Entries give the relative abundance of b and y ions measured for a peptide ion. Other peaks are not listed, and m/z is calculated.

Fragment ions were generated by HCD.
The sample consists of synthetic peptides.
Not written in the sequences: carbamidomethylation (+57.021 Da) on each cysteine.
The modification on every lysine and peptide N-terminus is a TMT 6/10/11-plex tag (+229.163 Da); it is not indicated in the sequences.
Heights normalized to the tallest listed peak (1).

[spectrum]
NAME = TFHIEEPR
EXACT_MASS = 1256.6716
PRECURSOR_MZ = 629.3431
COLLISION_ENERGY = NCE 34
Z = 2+
Mz 986.514; I 0.45; id b(6)
Mz 927.468; I 0.11; id y(7)
Mz 857.472; I 0.24; id b(5)
Mz 780.400; I 0.04; id y(6)
Mz 728.429; I 0.13; id b(4)
Mz 643.341; I 0.04; id y(5)
Mz 615.345; I 0.22; id b(3)
Mz 493.761; I 0.09; id b(6)^2
Mz 478.286; I 0.09; id b(2)
Mz 429.240; I 0.04; id b(5)^2
Mz 401.214; I 0.08; id y(3)
Mz 364.718; I 0.03; id b(4)^2
Mz 331.218; I 0.13; id b(1)
Mz 272.172; I 1.00; id y(2)
Mz 175.119; I 0.16; id y(1)

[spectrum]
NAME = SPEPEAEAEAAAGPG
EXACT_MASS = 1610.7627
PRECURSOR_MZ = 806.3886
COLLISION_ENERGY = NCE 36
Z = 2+
Mz 1439.685; I 0.08; id b(13)
Mz 1382.664; I 0.09; id b(12)
Mz 1311.627; I 0.14; id b(11)
Mz 1240.589; I 0.15; id b(10)
Mz 1169.552; I 0.21; id b(9)
Mz 1040.510; I 0.15; id b(8)
Mz 969.473; I 0.40; id b(7)
Mz 840.430; I 0.32; id b(6)
Mz 769.393; I 0.38; id b(5)
Mz 640.350; I 0.02; id b(4)
Mz 543.298; I 0.57; id b(3)
Mz 372.188; I 0.02; id y(5)
Mz 317.202; I 0.13; id b(1)
Mz 301.151; I 0.04; id y(4)
Mz 230.114; I 0.35; id y(3)
Mz 173.092; I 1.00; id y(2)

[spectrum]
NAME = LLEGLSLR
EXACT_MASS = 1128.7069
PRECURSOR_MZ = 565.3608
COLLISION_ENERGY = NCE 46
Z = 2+
Mz 842.518; I 0.13; id b(6)
Mz 787.467; I 0.18; id y(7)
Mz 755.486; I 0.27; id b(5)
Mz 674.383; I 0.11; id y(6)
Mz 642.402; I 0.88; id b(4)
Mz 585.381; I 0.42; id b(3)
Mz 545.341; I 0.47; id y(5)
Mz 488.319; I 0.02; id y(4)
Mz 456.338; I 0.35; id b(2)
Mz 375.235; I 0.08; id y(3)
Mz 343.254; I 0.59; id b(1)
Mz 288.203; I 0.10; id y(2)
Mz 175.119; I 1.00; id y(1)

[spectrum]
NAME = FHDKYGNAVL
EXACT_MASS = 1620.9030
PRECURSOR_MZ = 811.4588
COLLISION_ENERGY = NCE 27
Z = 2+
Mz 1245.679; I 0.05; id y(9)
Mz 1108.620; I 0.04; id y(8)
Mz 993.593; I 0.17; id y(7)
Mz 986.582; I 0.01; id b(4)
Mz 745.911; I 1.00; id b(9)^2
Mz 696.377; I 0.47; id b(8)^2
Mz 660.859; I 0.16; id b(7)^2
Mz 629.324; I 0.24; id b(3)
Mz 623.343; I 0.04; id y(9)^2
Mz 603.837; I 0.04; id b(6)^2
Mz 575.326; I 0.09; id b(5)^2
Mz 514.298; I 0.05; id b(2)
Mz 377.239; I 0.08; id b(1)
Mz 231.170; I 0.01; id y(2)

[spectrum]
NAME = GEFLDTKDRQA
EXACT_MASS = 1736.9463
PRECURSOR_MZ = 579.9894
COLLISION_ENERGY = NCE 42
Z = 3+
Mz 1175.658; I 0.02; id y(8)
Mz 1062.574; I 0.03; id y(7)
Mz 947.547; I 0.02; id y(6)
Mz 892.461; I 0.02; id b(6)
Mz 791.414; I 1.00; id b(5)
Mz 726.388; I 0.02; id y(10)^2
Mz 682.877; I 0.31; id b(8)^2
Mz 676.387; I 0.34; id b(4)
Mz 661.867; I 0.10; id y(9)^2
Mz 625.363; I 0.11; id b(7)^2
Mz 588.333; I 0.02; id y(8)^2
Mz 563.303; I 0.52; id b(3)
Mz 531.791; I 0.03; id y(7)^2
Mz 489.242; I 0.07; id y(4)
Mz 474.277; I 0.65; id y(6)^2
Mz 423.753; I 0.02; id y(5)^2
Mz 416.234; I 0.51; id b(2)
Mz 374.215; I 0.62; id y(3)
Mz 287.192; I 0.10; id b(1)
Mz 218.114; I 0.04; id y(2)

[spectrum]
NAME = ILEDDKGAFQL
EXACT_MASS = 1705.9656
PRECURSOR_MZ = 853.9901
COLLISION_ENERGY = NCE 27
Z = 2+
Mz 1364.726; I 0.47; id y(10)
Mz 1251.642; I 0.16; id y(9)
Mz 1122.599; I 0.17; id y(8)
Mz 1007.572; I 0.37; id y(7)
Mz 892.545; I 0.46; id y(6)
Mz 815.435; I 0.46; id b(5)
Mz 788.443; I 1.00; id b(10)^2
Mz 724.414; I 0.52; id b(9)^2
Mz 700.408; I 0.43; id b(4)
Mz 650.879; I 0.21; id b(8)^2
Mz 615.361; I 0.12; id b(7)^2
Mz 586.850; I 0.15; id b(6)^2
Mz 585.381; I 0.15; id b(3)
Mz 456.338; I 0.10; id b(2)
Mz 343.254; I 0.28; id b(1)

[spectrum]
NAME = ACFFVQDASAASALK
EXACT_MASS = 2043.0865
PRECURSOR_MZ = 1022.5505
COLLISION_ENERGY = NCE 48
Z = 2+
Mz 1255.598; I 0.01; id b(9)
Mz 1168.566; I 0.01; id b(8)
Mz 1097.529; I 0.07; id b(7)
Mz 982.502; I 0.03; id b(6)
Mz 947.572; I 0.01; id y(8)
Mz 876.535; I 0.02; id y(7)
Mz 854.443; I 0.13; id b(5)
Mz 789.503; I 0.02; id y(6)
Mz 755.375; I 0.43; id b(4)
Mz 718.466; I 0.03; id y(5)
Mz 647.429; I 0.07; id y(4)
Mz 608.306; I 0.57; id b(3)
Mz 560.397; I 0.08; id y(3)
Mz 489.360; I 0.13; id y(2)
Mz 461.238; I 1.00; id b(2)
Mz 376.276; I 0.40; id y(1)
Mz 301.207; I 0.71; id b(1)

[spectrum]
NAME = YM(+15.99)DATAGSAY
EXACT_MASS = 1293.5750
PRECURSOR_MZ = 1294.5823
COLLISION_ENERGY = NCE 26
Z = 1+
Mz 1113.508; I 0.82; id b(9)
Mz 1042.471; I 0.71; id b(8)
Mz 955.439; I 0.47; id b(7)
Mz 902.356; I 0.05; id y(9)
Mz 898.418; I 0.89; id b(6)
Mz 827.381; I 0.66; id b(5)
Mz 726.333; I 0.50; id b(4)
Mz 655.296; I 1.00; id b(3)
Mz 640.294; I 0.02; id y(7)
Mz 569.257; I 0.02; id y(6)
Mz 540.269; I 0.18; id b(2)
Mz 468.209; I 0.01; id y(5)
Mz 393.234; I 0.24; id b(1)

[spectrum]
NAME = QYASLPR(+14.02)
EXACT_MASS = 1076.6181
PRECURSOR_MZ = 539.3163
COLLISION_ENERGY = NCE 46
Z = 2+
Mz 792.445; I 0.07; id b(5)
Mz 720.404; I 0.14; id y(6)
Mz 679.361; I 0.84; id b(4)
Mz 592.329; I 0.82; id b(3)
Mz 557.341; I 0.13; id y(5)
Mz 521.292; I 0.76; id b(2)
Mz 486.303; I 0.09; id y(4)
Mz 399.271; I 0.07; id y(3)
Mz 358.229; I 1.00; id b(1)
Mz 286.187; I 0.38; id y(2)
Mz 189.135; I 0.71; id y(1)